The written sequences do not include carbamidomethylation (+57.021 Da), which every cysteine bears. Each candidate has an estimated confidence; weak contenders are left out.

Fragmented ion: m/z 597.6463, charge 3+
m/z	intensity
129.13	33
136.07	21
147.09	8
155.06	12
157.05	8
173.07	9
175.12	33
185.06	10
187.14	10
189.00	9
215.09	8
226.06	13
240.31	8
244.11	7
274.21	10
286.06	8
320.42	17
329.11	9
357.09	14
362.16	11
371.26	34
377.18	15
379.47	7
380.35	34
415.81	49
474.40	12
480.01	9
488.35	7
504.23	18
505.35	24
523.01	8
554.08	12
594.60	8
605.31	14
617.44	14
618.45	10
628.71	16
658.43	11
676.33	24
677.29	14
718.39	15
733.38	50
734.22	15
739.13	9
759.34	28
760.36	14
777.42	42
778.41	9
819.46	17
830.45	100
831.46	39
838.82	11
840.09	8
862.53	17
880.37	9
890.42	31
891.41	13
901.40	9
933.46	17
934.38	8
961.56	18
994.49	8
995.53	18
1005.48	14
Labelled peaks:
a1	129.13
y1-H2O	157.05
y1	175.12
b3^2	187.14
y8^2	415.81
y4	504.23
y5	605.31
y6 or b6	676.33
y7	733.38
y7 iso1	734.22
b7-H2O	759.34
b7	777.42
b7 iso1	778.41
y8	830.45
y8 iso1	831.46
b8	890.42
b8 iso1	891.41
y9	901.40
b9	961.56
Proposed sequence: RTDTTTTLAPGATVTER
Confidence: 99%
Modified residues: none | Formula: C73H127N23O29 | Calculated monoisotopic mass: 1789.9170 Da | Error: +0.0 ppm | Share of listed intensity explained: 49% | Cleavages seen: 8 of 16 | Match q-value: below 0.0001 | From protein: Histidinol dehydrogenase (hisD, A0QX81) | Protein positions: 110-126 | Organism: Mycolicibacterium smegmatis

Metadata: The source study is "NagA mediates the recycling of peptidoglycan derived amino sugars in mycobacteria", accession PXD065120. This one is from Mycolicibacterium smegmatis. Experimental condition: material: whole cells; medium: Middlebrook 7H9; time: mid-exponential phase (OD600 0.8); genotype: nagA deletion mutant. Proteins were proteolysed with trypsin. Analysis was carried out on Orbitrap Fusion. Fragment masses are of low resolution, good to about 0.5 m/z.